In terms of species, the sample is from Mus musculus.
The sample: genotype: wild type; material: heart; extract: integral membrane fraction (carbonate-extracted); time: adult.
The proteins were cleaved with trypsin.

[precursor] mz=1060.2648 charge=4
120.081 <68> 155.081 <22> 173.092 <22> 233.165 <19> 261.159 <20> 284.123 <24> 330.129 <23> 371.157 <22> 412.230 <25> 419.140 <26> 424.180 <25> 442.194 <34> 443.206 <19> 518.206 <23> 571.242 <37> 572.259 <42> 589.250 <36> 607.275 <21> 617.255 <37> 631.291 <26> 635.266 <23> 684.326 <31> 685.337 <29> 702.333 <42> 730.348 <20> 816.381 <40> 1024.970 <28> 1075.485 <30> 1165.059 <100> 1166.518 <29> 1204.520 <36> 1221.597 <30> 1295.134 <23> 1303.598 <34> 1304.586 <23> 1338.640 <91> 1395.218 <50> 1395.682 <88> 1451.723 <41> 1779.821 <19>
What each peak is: none made
Interpretation: unidentified
Precursor neutral mass: 4237.030 Da